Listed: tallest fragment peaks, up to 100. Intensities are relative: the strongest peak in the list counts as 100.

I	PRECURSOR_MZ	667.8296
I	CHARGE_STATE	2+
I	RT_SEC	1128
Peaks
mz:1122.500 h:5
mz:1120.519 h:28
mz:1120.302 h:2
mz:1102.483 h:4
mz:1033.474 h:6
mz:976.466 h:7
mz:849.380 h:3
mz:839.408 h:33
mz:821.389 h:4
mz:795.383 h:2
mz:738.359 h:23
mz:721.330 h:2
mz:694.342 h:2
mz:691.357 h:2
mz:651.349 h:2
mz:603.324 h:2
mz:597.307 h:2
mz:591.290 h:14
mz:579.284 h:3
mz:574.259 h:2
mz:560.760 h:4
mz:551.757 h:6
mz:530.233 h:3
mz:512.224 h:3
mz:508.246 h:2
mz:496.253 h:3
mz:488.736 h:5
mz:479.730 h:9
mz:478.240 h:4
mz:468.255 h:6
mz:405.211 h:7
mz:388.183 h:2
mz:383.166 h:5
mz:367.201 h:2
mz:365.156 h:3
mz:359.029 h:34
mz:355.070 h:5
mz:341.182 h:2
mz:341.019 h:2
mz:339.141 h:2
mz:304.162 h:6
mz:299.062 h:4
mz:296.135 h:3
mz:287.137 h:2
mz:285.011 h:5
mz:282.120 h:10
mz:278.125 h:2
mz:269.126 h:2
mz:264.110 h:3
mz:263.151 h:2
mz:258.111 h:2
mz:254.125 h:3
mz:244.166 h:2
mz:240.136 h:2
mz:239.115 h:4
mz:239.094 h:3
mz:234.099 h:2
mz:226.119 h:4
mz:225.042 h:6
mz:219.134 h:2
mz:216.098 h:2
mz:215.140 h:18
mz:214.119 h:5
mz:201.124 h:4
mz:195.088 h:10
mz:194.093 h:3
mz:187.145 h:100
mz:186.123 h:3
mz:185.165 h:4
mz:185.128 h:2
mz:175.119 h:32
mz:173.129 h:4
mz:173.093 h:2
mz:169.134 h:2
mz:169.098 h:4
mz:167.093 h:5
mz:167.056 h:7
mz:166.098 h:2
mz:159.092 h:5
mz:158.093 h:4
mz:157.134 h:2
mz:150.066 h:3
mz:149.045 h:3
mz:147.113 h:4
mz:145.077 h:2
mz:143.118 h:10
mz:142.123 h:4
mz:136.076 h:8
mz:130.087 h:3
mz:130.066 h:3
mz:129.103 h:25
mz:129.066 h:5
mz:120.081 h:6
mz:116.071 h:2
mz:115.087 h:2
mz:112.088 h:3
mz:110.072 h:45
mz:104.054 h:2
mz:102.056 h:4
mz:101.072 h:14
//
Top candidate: TLSGHTFWTER
Assignment confidence: very strong, 99%
Not ruled out: n/a
Modified residues: none
Chemical formula: C60H87N17O18
Calculated monoisotopic mass: 1333.6415 Da
Backbone bonds with an ion: 8 of 10
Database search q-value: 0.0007
From protein: Plastocyanin-like domain-containing protein (NITMOv2_3660, A0A0K2GHG0)
Species: Nitrospira moscoviensis
Measured neutral mass: 1333.645 Da
Termini: one end was not made by the enzyme
Order taken from the database: T1-L2, S3-G4
Explained peaks: 102.06 E immonium | 110.07 H immonium | 112.09 R-NH3 immonium | 120.08 F immonium | 158.09 y1-NH3 | 159.09 W immonium | 167.09 GH-CO internal | 173.13 LS-CO internal | 175.12 y1 | 187.15 a2 | 195.09 GH internal | 201.12 LS internal | 215.14 b2 | 239.12 HT internal | 264.11 SGH-H2O internal | 278.13 GHT-H2O internal | 282.12 SGH internal | 287.14 y2-NH3 | 296.14 GHT internal | 304.16 y2 | 341.18 b4-H2O | 383.17 SGHT internal | 388.18 y3-NH3 | 405.21 y3 | 468.26 a5 | 478.24 b5-H2O | 479.73 y7-H2O 2+ | 488.74 y7 2+ | 496.25 b5 | 508.25 y8-H2O 2+ | 551.76 y9-H2O 2+ | 560.76 y9 2+ | 574.26 y4-NH3 | 579.28 b6-H2O | 591.29 y4 | 721.33 y5-NH3 | 738.36 y5 | 821.39 y6-H2O | 839.41 y6 | 976.47 y7 | 1120.52 y9

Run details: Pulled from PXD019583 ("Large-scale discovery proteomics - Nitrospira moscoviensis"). Species: Nitrospira moscoviensis. Recorded for this sample: strain: M-1; genome: NZ_CP011801.1; material: cells; medium: NOB mineral salts medium with nitrite; setting: membrane bioreactor, steady state; extract: membrane protein fraction (DDM solubilised). Proteolysis: trypsin. Instrument: Q Exactive.